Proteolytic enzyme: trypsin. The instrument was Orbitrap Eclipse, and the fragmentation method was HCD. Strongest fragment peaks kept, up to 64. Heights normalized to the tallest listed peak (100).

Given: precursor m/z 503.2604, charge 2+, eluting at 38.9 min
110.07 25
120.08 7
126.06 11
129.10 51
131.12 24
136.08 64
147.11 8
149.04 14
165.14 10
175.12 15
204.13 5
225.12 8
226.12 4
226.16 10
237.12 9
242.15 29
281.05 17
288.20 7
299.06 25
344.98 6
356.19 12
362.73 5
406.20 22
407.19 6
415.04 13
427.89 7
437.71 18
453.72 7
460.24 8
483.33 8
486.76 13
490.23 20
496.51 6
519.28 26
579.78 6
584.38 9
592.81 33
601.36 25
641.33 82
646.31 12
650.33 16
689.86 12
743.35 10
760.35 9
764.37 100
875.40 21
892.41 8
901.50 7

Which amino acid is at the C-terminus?
Residue: arginine (R).

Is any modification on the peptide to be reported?
No, none to report.

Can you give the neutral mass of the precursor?
1004.506 Da, the result of (m/z minus 1.00728) times 2.

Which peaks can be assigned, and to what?
175.12 y1; 225.12 b2-NH3; 242.15 b2; 356.19 b3; 406.20 y4; 437.71 y8-H2O^2+; 519.28 y5; 650.33 y6; 764.37 y7; 875.40 y8-NH3; 892.41 y8

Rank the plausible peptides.
IQNMISSGR 99%

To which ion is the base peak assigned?
m/z 764.37: y7, the last 7 residues (NMISSGR), charge 1+.